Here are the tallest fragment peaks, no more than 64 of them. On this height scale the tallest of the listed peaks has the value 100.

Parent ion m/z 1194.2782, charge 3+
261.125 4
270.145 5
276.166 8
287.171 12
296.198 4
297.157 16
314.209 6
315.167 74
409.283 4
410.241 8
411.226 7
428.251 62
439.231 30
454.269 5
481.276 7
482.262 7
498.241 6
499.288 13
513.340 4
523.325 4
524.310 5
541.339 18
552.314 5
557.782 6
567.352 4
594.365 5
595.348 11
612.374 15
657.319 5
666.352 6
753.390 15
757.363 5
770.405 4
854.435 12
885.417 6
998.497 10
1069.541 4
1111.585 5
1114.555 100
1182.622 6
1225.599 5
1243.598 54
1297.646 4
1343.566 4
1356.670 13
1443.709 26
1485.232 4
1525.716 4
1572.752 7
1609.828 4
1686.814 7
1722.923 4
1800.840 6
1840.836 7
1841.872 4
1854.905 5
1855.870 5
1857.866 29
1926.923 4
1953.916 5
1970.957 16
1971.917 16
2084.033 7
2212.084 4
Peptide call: NSLLIAPMPTASTAQILGNNESIEPYTSNIYTR picked at isotope +1
Conf.: fairly high, 90%
Modified residues: none; Calculated mass: 3578.7927 Da; Backbone bonds with an ion: 21 of 32; Neutral mass: 3579.813 Da (M+1 peak)
Marked peaks:
261.125 4 int(PY)
270.145 5 int(PTA)
276.166 8 y2+
287.171 12 a3+
296.198 4 int(SLL-H2O)
297.157 16 b3-H2O+
314.209 6 int(SLL)
315.167 74 b3+
409.283 4 n/a
410.241 8 b4-H2O+
411.226 7 b4-NH3+
428.251 62 b4+
439.231 30 y3+
454.269 5 n/a
481.276 7 n/a
482.262 7 n/a
498.241 6 int(PMPTA)
499.288 13 n/a
513.340 4 a5+
523.325 4 b5-H2O+
524.310 5 b5-NH3+
541.339 18 b5+
552.314 5 y4+
557.782 6 y9++
567.352 4 n/a
594.365 5 b6-H2O+
595.348 11 b6-NH3+
612.374 15 b6+
657.319 5 n/a
666.352 6 y5+
753.390 15 y6+
757.363 5 n/a
770.405 4 n/a
854.435 12 y7+
885.417 6 n/a
998.497 10 n/a
1069.541 4 n/a
1111.585 5 n/a
1114.555 100 y9+
1182.622 6 n/a
1225.599 5 y10-H2O+
1243.598 54 y10+
1297.646 4 n/a
1343.566 4 n/a
1356.670 13 y11+
1443.709 26 y12+
1485.232 4 n/a
1525.716 4 n/a
1572.752 7 y13+
1609.828 4 n/a
1686.814 7 y14+
1722.923 4 n/a
1800.840 6 y15+
1840.836 7 y16-NH3+
1841.872 4 n/a
1854.905 5 n/a
1855.870 5 n/a
1857.866 29 y16+
1926.923 4 n/a
1953.916 5 y17-NH3+
1970.957 16 y17+
1971.917 16 n/a
2084.033 7 y18+
2212.084 4 y19+

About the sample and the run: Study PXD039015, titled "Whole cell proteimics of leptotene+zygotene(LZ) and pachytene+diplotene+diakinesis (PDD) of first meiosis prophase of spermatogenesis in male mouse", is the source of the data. Sampled organism(s): Mus musculus. The protein sample was treated with trypsin for digestion. Instrument used: Q Exactive Plus. Fragmentation used: HCD.